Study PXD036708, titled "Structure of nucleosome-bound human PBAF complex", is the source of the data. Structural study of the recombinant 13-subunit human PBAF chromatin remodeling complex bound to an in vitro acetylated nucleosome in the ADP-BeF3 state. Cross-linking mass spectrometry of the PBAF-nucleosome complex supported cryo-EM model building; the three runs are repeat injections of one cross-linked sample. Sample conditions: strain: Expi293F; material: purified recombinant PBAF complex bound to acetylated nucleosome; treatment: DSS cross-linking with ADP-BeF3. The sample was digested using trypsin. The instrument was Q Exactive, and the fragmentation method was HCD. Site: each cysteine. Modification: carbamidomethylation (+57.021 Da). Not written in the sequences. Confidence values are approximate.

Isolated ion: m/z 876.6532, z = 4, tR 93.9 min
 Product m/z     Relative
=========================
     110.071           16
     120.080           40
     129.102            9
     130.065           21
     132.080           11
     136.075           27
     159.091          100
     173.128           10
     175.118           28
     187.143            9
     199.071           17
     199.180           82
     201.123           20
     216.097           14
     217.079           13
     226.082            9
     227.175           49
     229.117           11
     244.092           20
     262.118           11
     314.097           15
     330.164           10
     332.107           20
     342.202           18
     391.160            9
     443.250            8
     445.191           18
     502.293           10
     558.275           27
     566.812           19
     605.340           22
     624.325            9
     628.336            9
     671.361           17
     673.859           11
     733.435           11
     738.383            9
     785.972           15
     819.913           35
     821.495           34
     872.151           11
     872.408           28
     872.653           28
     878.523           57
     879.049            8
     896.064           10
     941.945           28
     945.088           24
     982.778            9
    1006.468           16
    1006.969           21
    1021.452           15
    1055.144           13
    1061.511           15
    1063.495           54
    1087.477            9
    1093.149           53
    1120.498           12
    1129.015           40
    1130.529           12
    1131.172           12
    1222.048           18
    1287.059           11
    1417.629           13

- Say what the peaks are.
  y(1) = 175.118 | y(5) = 605.340 | y(6) = 733.435 | y(8)(2+) = 502.293 | y(9)(2+) = 566.812 | y(10)(2+) = 624.325 | y(11)(2+) = 673.859 | y(12)(2+) = 738.383 | y(13)(2+) = 819.913 | y(15)(2+) = 941.945 | y(16)(2+) = 1006.468 | y(17)(2+) = 1063.495 | y(18)(2+) = 1129.015 | y(19)(2+) = 1222.048 | y(21)(3+) = 896.064 | y(22)(3+) = 945.088 | y(23)(3+) = 982.778 | y(26)(3+) = 1093.149 | b(2) = 227.175 | b(3) = 342.202 | b(4) = 443.250 | b(5) = 558.275 | b(6) = 671.361 | b(9) = 1061.511 | y(18)-NH3(2+) = 1120.498 | a(2) = 199.180 | precursor-H2O(4+) = 872.151 | precursor-NH3(4+) = 872.408 | internal-LD-CO = 201.123 | internal-NE-CO = 216.097 | internal-NE-H2O = 226.082 | internal-LD = 229.117 | internal-NE = 244.092 | internal-FN = 262.118 | internal-DTD-H2O = 314.097 | internal-LDT = 330.164 | internal-DTD = 332.107 | internal-FNE = 391.160 | internal-LDTD = 445.191 | immonium F = 120.080 | immonium Y = 136.075 | immonium W = 159.091 | precursor-NH3(4+) 13C = 872.653 | y(16)(2+) 13C = 1006.969

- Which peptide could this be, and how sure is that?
  * ILDTDIFNEWMNEEDYEVDENRKPVSFR	0.99

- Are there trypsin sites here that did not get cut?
  Missed cleavage count: 1; located after R22.